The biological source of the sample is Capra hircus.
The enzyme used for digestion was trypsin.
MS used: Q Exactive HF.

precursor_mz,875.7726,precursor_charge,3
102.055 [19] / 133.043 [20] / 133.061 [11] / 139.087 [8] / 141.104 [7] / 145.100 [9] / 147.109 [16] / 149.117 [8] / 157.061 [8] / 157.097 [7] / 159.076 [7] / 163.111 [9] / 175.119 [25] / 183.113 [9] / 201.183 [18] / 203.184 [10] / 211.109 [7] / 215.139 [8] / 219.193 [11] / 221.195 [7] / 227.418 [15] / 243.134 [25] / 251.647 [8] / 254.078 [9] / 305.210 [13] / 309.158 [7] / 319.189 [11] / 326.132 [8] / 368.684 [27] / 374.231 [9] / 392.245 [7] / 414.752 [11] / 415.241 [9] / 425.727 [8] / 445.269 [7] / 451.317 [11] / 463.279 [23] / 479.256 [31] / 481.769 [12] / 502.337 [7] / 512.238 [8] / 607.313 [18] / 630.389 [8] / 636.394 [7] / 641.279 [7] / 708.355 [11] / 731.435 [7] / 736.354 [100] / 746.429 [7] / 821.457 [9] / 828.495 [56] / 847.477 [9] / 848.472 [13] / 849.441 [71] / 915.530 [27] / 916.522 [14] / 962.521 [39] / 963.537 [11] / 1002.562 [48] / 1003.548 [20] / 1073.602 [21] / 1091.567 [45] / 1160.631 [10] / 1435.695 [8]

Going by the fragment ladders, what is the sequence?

With a charge of 3+, the precursor at m/z 875.7726 amounts to 2624.296 Da as a neutral molecule.

The y-ion series, read from the C-terminus, with a start of 19.018 (water plus a proton):
y1 175.119: +156.101 = R
y(n) 502.337: +327.218 = unidentified residues
y(n) 630.389: +128.052 = Q
y(n) 731.435: +101.046 = T
y(n) 828.495: +97.060 = P
y(n) 915.530: +87.035 = S
y(n) 1002.562: +87.032 = S
y(n) 1073.602: +71.040 = A
y(n) 1160.631: +87.029 = S
y(n) 1435.695: +275.064 = possibly C(+57.02) + D
Gap between the last y ion and the whole peptide (MH+): 1189.61 = unidentified residues

Here is the b series, read from the N-terminus and starting from a proton (1.007):
b(n) 479.256: +478.249 = unidentified residues
b(n) 607.313: +128.057 = Q
b(n) 736.354: +129.041 = E
b(n) 849.441: +113.087 = L/I
b(n) 962.521: +113.080 = L/I
b(n) 1091.567: +129.046 = E

Joining the ladders at b 1091.567 and y 1435.695: 99.05 = V

So far the sequence reads [gap 478.249]QELLEV[gap 275.064]SASSPTQ[gap 327.218]R, with masses in place of the unread parts. L = Leu or Ile.

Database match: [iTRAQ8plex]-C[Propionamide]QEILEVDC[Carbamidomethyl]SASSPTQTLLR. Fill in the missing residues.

- [iTRAQ8plex]-C[Propionamide]: calculated 478.252, observed 478.249
- DC[Carbamidomethyl]: calculated 275.058, observed 275.064
- TLL: calculated 327.216, observed 327.218
Its calculated mass is 2624.309 Da, and the precursor gives 2624.296.

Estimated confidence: 90%
Identified fragments:
- y1, 175.119
- y4, 502.337
- y5, 630.389
- y6, 731.435
- y7, 828.495
- y7(2+), 414.752
- y8, 915.530
- y9, 1002.562
- y10, 1073.602
- y11, 1160.631
- y13, 1435.695
- b1, 479.256
- b2, 607.313
- b3, 736.354
- b4, 849.441
- b5, 962.521
- b6, 1091.567
- a3, 708.355
- internal SA, 159.076
- internal TL, 215.139
- internal EI, 243.134
- imm. E, 102.055
- imm. C(cam), 133.043
- cleaved tag, 305.210